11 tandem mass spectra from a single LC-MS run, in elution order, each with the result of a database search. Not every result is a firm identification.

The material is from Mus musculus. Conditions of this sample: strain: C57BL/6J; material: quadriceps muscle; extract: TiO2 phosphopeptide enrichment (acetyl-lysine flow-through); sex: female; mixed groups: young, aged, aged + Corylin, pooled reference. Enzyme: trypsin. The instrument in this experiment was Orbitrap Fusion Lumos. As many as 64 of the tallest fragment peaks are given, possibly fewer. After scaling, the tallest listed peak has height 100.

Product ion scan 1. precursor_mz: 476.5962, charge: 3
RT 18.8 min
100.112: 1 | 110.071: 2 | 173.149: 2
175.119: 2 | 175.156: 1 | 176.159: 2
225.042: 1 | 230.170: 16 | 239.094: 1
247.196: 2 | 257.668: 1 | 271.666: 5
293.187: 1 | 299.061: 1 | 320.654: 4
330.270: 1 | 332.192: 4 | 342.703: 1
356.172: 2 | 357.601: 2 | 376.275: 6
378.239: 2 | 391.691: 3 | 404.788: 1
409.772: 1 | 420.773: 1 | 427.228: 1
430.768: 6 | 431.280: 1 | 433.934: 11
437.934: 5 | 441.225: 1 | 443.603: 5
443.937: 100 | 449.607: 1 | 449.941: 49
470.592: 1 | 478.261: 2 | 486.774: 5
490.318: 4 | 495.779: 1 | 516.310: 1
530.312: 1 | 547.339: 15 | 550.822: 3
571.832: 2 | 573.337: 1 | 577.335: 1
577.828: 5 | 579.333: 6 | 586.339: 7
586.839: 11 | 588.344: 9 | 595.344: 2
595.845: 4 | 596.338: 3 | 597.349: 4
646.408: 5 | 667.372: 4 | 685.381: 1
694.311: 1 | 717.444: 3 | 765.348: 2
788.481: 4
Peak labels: y1 +K[+229.1629] = 376.28, y2 +N = 490.32, y3 +G = 547.34, y4 +V = 646.41, y5 +A = 717.44, y6 +A = 788.48, y8++ +SR = 516.31, b3++ +[+229.1629]-S[+79.9663]SR = 320.65, b4++ +A = 356.17, b5++ +A = 391.69, b6++ +V = 441.23, y3-NH3 = 530.31, b3-H3PO4++ = 271.67, b4-NH3 = 694.31, b5-NH3 = 765.35, b5-H3PO4++ = 342.70, p-H3PO4+++ = 443.94, p-H2O+++ = 470.59, tag ion = 230.17
Putative peptide: [+229.1629]-S[+79.9663]SRAAVGNK[+229.1629], 90% / [+229.1629]-SS[+79.9663]RAAVGNK[+229.1629], 10%
Localization is not certain.
Mass error: -2.2 ppm
Protein's organism: Mus musculus
Residues the ladder does not order: S2-R3

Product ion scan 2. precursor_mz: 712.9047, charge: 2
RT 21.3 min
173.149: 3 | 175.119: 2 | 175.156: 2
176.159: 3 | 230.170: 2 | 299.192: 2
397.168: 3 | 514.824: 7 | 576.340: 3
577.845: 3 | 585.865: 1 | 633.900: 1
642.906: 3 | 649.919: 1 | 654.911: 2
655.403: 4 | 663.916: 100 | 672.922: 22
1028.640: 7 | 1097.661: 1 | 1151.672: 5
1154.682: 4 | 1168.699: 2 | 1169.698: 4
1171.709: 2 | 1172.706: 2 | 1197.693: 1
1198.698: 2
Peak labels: y1 +R = 175.12, y8 = 1028.64, y8++ = 514.82, b1 +[+229.1629]-S[+79.9663] = 397.17, p-H3PO4++ = 663.92, tag ion = 230.17
Putative peptide: [+229.1629]-S[+79.9663]PSK[+229.1629]AVAAR, 90%
Mass error: -0.4 ppm
Protein's organism: Mus musculus
Residues the ladder does not order: P2-A8

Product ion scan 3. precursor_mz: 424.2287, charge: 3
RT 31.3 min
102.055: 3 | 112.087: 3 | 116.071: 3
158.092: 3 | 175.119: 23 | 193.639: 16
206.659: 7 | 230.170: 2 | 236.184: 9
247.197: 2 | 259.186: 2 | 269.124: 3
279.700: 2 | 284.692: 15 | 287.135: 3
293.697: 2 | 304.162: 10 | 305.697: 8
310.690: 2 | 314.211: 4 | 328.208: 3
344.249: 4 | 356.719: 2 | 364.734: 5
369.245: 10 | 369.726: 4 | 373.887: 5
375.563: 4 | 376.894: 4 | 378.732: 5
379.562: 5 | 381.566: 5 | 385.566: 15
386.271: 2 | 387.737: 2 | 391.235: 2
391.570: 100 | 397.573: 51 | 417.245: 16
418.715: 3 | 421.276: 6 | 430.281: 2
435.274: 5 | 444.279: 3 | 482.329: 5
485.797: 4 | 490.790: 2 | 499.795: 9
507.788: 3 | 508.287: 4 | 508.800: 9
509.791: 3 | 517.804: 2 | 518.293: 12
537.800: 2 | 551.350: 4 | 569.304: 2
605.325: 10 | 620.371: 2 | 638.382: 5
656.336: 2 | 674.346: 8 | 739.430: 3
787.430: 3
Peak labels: y1 +R = 175.12, y2 +E = 304.16, y3 +L = 417.25, y4 +T = 518.29, y5 +S = 605.33, b1 +[+229.1629]-R = 386.27, b1++ = 193.64, y1-NH3 = 158.09, y2-NH3 = 287.14, y6-H3PO4 = 674.35, y7-H3PO4 = 787.43, b2-NH3 = 482.33, b3-H3PO4++ = 284.69, b4-H3PO4++ = 328.21, b5-H3PO4++ = 378.73, b5-H2O++ = 418.72, b6-H3PO4++ = 435.27, b7-H3PO4++ = 499.80, p-H3PO4+++ = 391.57, imm. E = 102.06, imm. R-NH3 = 112.09, tag ion = 230.17
Putative peptide: [+229.1629]-RLS[+79.9663]STLER, 98%
Mass error: -0.2 ppm
Protein's organism: Mus musculus
Residues the ladder does not order: L2-S3

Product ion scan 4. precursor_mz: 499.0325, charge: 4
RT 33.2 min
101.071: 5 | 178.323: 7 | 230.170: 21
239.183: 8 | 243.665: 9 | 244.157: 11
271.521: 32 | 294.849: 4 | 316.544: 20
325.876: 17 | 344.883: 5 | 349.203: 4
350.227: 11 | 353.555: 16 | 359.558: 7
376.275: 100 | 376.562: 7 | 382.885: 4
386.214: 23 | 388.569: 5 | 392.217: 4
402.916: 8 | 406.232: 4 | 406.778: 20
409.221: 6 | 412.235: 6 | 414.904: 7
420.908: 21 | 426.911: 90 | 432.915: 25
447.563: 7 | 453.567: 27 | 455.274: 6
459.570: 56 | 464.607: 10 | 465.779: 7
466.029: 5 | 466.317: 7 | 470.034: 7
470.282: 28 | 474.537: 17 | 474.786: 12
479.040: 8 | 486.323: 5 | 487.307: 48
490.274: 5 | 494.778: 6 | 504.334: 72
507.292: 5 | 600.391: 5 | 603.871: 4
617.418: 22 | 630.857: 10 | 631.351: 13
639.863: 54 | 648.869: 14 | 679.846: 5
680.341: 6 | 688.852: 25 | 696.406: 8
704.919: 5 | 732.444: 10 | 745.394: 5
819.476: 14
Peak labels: y1 +K[+229.1629] = 376.28, y2 +Q = 504.33, y3 +L = 617.42, y4 +D = 732.44, y5 +S = 819.48, b5+++ = 392.22, b7++ +SD = 688.85, b7+++ = 459.57, b8++ +L = 745.39, y2-H2O = 486.32, y2-NH3 = 487.31, y2-NH3++ = 244.16, y3-NH3 = 600.39, b3-H3PO4++ = 406.78, b7-H3PO4++ = 639.86, b7-H2O++ = 679.85, b7-NH3++ = 680.34, b8-H3PO4++ = 696.41, p-H3PO4++++ = 474.54, p-NH3++++ = 494.78, imm. Q = 101.07, tag ion = 230.17, p-H3PO4++++ 13C = 474.79
Putative peptide: [+229.1629]-RK[+229.1629]S[+79.9663]YTSDLQK[+229.1629], 95%
Mass error: -0.2 ppm
Protein's organism: Mus musculus
Residues the ladder does not order: R1-T5

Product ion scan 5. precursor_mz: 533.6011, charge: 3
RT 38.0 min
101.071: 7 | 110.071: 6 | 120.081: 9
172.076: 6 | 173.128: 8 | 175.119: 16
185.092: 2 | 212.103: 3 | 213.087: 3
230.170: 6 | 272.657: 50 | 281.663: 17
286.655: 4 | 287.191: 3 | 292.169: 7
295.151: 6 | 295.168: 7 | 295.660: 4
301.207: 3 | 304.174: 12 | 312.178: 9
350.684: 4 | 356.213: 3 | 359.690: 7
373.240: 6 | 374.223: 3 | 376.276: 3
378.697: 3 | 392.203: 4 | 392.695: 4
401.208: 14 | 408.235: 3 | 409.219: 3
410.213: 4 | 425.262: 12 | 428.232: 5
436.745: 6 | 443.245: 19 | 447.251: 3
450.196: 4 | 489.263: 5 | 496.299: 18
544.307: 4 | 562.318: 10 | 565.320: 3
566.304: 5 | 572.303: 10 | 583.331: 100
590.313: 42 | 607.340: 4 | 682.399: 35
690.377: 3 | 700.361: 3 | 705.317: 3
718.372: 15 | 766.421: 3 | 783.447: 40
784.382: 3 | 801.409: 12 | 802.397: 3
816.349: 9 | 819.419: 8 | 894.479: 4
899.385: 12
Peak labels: y1 +R = 175.12, y2 +H = 312.18, y3 +L = 425.26, y4 +A = 496.30, y5 +S = 583.33, y5++ = 292.17, y6 +V = 682.40, y7 +T = 783.45, b1 +[+229.1629]-G = 287.19, b2 +S = 374.22, b5 +S[+79.9663]FQ = 816.35, y2-NH3 = 295.15, y3-NH3 = 408.24, y5-H2O = 565.32, y5-NH3 = 566.30, y7-NH3 = 766.42, y8-NH3 = 894.48, y8-H2O++ = 447.25, b2-H2O = 356.21, b3-H3PO4 = 443.25, b4-H3PO4 = 590.31, b5-H3PO4 = 718.37, b6-H3PO4 = 819.42, b6-H2O = 899.39, internal SALH = 409.22, imm. Q = 101.07, imm. H = 110.07, imm. F = 120.08, tag ion = 230.17
Putative peptide: [+229.1629]-GSS[+79.9663]FQTVSALHR, 95%
Mass error: -0.1 ppm
Residues the ladder does not order: S3-Q5

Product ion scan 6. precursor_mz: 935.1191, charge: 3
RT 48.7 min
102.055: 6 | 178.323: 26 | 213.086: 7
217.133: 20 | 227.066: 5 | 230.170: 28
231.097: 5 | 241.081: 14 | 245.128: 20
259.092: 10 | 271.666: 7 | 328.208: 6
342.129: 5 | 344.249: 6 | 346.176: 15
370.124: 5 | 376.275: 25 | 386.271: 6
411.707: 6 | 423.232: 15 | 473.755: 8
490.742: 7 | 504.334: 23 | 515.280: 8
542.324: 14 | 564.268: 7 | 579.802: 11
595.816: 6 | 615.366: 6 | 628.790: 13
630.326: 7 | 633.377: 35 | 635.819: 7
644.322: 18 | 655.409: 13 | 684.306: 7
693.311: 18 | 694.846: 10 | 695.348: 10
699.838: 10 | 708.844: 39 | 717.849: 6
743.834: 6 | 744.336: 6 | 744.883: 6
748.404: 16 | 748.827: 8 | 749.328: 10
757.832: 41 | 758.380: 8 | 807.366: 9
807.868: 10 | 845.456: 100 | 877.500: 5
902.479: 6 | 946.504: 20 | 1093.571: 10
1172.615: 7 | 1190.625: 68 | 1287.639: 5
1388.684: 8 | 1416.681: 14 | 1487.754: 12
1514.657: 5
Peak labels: y1 +K[+229.1629] = 376.28, y2 +Q = 504.33, y3 +E = 633.38, y4 +D = 748.40, y5 +P = 845.46, y5++ = 423.23, y6 +T = 946.50, y6++ = 473.76, y7 +F = 1093.57, y8 +P = 1190.63, y8++ = 595.82, b1 +[+229.1629]-R = 386.27, b8++ = 564.27, b9++ +E = 628.79, b10++ +E = 693.31, b11 +E = 1514.66, b11++ = 757.83, b12++ +V = 807.37, y3-H2O = 615.37, y8-H2O = 1172.62, b3-H3PO4 = 542.32, b3-H3PO4++ = 271.67, b4-H3PO4 = 655.41, b4-H3PO4++ = 328.21, b5-H2O++ = 411.71, b7-H2O++ = 490.74, b8-H3PO4++ = 515.28, b9-H3PO4++ = 579.80, b10-H3PO4 = 1287.64, b10-H3PO4++ = 644.32, b10-H2O++ = 684.31, b11-H3PO4 = 1416.68, b11-H3PO4++ = 708.84, b11-H2O++ = 748.83, b12-H3PO4++ = 758.38, internal PD = 213.09, internal PF-CO = 217.13, internal TE = 231.10, internal EE-H2O = 241.08, internal PF = 245.13, internal EE = 259.09, internal PDE = 342.13, internal PFT = 346.18, imm. E = 102.06, tag ion = 230.17, b11-H2O++ 13C = 749.33, b12++ 13C = 807.87
Putative peptide: [+229.1629]-RSS[+79.9663]ISGTEEEEVPFTPDEQK[+229.1629], 55% / [+229.1629]-RS[+79.9663]SISGTEEEEVPFTPDEQK[+229.1629], 45%
Localization is not certain.

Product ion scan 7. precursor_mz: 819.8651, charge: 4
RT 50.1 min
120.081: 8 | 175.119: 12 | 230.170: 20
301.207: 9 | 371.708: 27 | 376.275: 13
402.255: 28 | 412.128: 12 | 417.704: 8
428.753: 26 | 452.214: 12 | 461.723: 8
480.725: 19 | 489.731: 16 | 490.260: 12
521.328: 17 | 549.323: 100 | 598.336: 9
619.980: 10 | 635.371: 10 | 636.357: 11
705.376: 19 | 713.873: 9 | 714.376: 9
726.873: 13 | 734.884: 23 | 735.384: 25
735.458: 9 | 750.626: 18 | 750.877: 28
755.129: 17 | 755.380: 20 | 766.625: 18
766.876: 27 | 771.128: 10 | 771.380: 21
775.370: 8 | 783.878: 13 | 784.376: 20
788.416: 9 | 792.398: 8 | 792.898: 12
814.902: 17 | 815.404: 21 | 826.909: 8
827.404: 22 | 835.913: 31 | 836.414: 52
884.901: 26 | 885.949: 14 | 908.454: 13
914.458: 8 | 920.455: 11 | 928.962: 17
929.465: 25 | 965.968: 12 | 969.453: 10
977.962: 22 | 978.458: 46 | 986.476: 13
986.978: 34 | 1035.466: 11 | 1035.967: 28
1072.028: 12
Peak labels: y1 +R = 175.12, y4 +EVS = 490.26, y7++ +PLR = 428.75, y14++ = 783.88, y16++ +SD = 884.90, y19++ +DSV = 1035.47, b1 +[+229.1629]-A = 301.21, b2 +T = 402.26, b3 +F = 549.32, b4 +S = 636.36, y11-H3PO4++ = 598.34, y14-H3PO4++ = 734.88, y15-H3PO4++ = 792.40, y16-H3PO4++ = 835.91, y18-H3PO4++ = 928.96, y19-H3PO4++ = 986.48, b5-H3PO4 = 705.38, a3 = 521.33, imm. F = 120.08, tag ion = 230.17, y14-H3PO4++ 13C = 735.38, y14++ 13C = 784.38, y15-H3PO4++ 13C = 792.90, y16-H3PO4++ 13C = 836.41, y18-H3PO4++ 13C = 929.47
Putative peptide: [+229.1629]-ATFSS[+79.9663]M[+15.9949]SGLDSVSDSGEGRGS[+79.9663]PLREVSR, 65% / [+229.1629]-ATFSSM[+15.9949]S[+79.9663]GLDSVSDSGEGRGS[+79.9663]PLREVSR, 25%
Localization is not certain.
Protein's organism: Mus musculus

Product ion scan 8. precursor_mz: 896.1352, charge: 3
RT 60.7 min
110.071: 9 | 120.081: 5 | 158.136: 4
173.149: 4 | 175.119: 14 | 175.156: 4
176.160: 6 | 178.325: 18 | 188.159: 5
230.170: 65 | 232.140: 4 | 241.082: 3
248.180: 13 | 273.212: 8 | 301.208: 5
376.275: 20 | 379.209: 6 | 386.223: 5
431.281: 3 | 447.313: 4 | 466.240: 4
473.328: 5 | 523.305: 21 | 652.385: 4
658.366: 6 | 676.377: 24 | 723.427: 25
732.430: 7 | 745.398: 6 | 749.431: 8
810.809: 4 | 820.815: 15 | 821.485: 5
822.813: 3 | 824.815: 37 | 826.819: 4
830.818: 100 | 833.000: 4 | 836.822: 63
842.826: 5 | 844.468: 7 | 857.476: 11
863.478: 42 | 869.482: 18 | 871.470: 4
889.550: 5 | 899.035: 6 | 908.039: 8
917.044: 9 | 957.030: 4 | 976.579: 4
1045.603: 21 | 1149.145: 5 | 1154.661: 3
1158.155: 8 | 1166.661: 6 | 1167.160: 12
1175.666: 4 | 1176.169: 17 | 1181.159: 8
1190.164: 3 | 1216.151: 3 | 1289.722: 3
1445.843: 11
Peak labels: y1 +R = 175.12, y2 +G = 232.14, y3 +F = 379.21, y4 +S = 466.24, y6 +PL = 676.38, b1 +[+229.1629]-A = 301.21, b5 = 889.55, b6 +S = 976.58, y6-H2O = 658.37, y7-H3PO4 = 745.40, y8-H3PO4 = 844.47, y11-H3PO4 = 1445.84, y11-H3PO4++ = 723.43, b7-H3PO4 = 1045.60, b7-H3PO4++ = 523.31, b9-H3PO4 = 1289.72, b12-H3PO4++ = 957.03, a1 = 273.21, p-H3PO4+++ = 863.48, imm. F = 120.08, tag ion = 230.17
Putative peptide: [+229.1629]-ASSGK[+229.1629]SS[+79.9663]PFK[+229.1629]VS[+79.9663]PLSFGR, 98%
Mass error: -2.4 ppm
Protein's organism: Mus musculus
Residues the ladder does not order: S2-K5, S7-S12, P13-L14

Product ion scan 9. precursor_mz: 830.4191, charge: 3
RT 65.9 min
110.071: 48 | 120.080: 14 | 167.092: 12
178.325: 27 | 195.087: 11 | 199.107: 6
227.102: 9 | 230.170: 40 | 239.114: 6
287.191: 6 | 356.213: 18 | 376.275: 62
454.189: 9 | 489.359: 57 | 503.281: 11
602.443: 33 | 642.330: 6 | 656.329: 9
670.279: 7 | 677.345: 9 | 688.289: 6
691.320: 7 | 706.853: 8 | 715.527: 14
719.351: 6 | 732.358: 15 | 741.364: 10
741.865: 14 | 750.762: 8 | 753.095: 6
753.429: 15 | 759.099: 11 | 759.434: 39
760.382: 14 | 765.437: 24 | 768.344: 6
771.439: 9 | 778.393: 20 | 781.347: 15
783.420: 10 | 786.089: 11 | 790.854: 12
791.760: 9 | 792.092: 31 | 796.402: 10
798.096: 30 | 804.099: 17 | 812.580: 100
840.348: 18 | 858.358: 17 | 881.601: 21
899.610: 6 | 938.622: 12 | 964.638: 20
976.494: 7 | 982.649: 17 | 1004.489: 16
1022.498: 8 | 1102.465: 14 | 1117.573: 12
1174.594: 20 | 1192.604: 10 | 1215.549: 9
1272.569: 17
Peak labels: y1 +K[+229.1629] = 376.28, y2 +L = 489.36, y3 +L = 602.44, y4 +L = 715.53, y5 +P = 812.58, b1 +[+229.1629]-G = 287.19, b2 +S[+79.9663] = 454.19, b4 +FS = 688.29, b8 = 1102.47, b9 +L = 1215.55, b10 +G = 1272.57, y6-H3PO4 = 881.60, y7-H3PO4 = 982.65, b2-H3PO4 = 356.21, b3-H3PO4 = 503.28, b4-H2O = 670.28, b5-H3PO4 = 677.35, b6-H3PO4 = 778.39, b6-H2O = 858.36, b8-H3PO4 = 1004.49, b9-H3PO4 = 1117.57, b10-H3PO4 = 1174.59, b11-H3PO4++ = 656.33, b12-H3PO4++ = 706.85, internal GH-CO = 167.09, internal GH = 195.09, internal TP = 199.11, internal PE = 227.10, internal HT = 239.11, imm. H = 110.07, imm. F = 120.08, tag ion = 230.17
Putative peptide: [+229.1629]-GS[+79.9663]FSSTPELGHTS[+79.9663]PLLLK[+229.1629], 95%
Mass error: -2.7 ppm
Protein's organism: Mus musculus
Residues the ladder does not order: F3-S4, S5-E8, H11-S13

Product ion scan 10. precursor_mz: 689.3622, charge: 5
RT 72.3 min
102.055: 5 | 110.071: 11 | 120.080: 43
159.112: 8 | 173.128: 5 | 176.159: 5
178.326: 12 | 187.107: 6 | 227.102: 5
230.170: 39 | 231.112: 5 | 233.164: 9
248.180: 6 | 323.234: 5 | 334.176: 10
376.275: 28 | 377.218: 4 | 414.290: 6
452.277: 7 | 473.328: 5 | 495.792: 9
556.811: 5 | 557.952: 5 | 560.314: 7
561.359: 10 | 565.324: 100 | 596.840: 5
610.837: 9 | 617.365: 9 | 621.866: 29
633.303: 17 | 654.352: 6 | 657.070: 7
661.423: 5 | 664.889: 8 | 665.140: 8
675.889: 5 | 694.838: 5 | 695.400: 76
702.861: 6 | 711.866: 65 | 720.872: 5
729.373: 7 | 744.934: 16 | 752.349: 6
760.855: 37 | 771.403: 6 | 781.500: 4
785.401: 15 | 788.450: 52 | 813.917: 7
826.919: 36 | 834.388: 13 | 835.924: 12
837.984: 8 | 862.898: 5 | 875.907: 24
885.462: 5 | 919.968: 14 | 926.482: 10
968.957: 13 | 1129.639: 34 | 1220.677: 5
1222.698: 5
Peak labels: y1 +K[+229.1629] = 376.28, y3++ +LR = 323.23, y5++ +EE = 452.28, y7 +PE = 1129.64, y7++ = 565.32, y7+++ = 377.22, y8++ +I = 621.87, y9++ +F = 695.40, y10++ +V = 744.93, y11++ +S = 788.45, y12++ +V = 837.98, b9++ = 760.86, b10++ +F = 834.39, y7-NH3++ = 556.81, b5-H3PO4++ = 495.79, b6-H3PO4++ = 560.31, b7-H3PO4++ = 610.84, b8-H3PO4++ = 654.35, b9-H3PO4++ = 711.87, b9-NH3++ = 752.35, b10-H3PO4++ = 785.40, b11-H3PO4++ = 835.92, b11-H2O++ = 875.91, b12-H3PO4++ = 885.46, b13-H2O++ = 968.96, internal VS-CO = 159.11, internal VS = 187.11, internal PE = 227.10, internal SVF = 334.18, imm. E = 102.06, imm. F = 120.08, tag ion = 230.17
Putative peptide: [+229.1629]-NK[+229.1629]YGS[+79.9663]ETSDFTVSVFIPEEELRK[+229.1629], 98%
Mass error: +2.0 ppm
Protein's organism: Mus musculus
Residues the ladder does not order: N1-D9, P17-E18, L21-R22

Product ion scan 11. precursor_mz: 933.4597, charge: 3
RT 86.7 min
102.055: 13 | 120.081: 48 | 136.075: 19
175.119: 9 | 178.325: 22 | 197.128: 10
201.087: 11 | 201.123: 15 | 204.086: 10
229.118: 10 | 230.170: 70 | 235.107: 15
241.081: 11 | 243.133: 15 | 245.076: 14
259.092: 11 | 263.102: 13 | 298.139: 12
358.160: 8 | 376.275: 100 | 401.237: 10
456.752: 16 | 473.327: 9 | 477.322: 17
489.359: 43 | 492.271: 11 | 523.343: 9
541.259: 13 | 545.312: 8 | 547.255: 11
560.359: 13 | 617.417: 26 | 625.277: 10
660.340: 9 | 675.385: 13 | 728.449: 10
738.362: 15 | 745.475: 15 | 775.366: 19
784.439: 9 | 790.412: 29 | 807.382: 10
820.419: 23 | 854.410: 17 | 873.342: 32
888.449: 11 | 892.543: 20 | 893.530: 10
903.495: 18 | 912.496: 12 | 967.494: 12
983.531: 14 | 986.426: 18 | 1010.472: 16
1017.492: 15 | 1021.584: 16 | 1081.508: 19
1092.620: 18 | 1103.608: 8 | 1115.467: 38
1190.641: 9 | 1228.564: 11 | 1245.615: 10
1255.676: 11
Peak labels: y1 +K[+229.1629] = 376.28, y2 +L = 489.36, y3 +Q = 617.42, y4 +Q = 745.48, y5 +F = 892.54, y6 +E = 1021.58, y7 +A = 1092.62, y8 +Y = 1255.68, b3 +[+229.1629]-S[+79.9663]LD = 625.28, b4 +L = 738.36, b7 +SGQ = 1010.47, b8 +A = 1081.51, y4-NH3 = 728.45, b5-H2O = 807.38, b6-H3PO4 = 784.44, b7-H3PO4 = 912.50, b8-H3PO4 = 983.53, internal EA = 201.09, internal LS = 201.12, internal LD = 229.12, internal AY = 235.11, internal DE = 245.08, internal FD = 263.10, imm. E = 102.06, imm. F = 120.08, imm. Y = 136.08, tag ion = 230.17
Putative peptide: [+229.1629]-S[+79.9663]LDLSGQAFDEAYAEFQQLK[+229.1629], 75% / [+229.1629]-SLDLS[+79.9663]GQAFDEAYAEFQQLK[+229.1629], 20%
Localization is not certain.
Protein's organism: Mus musculus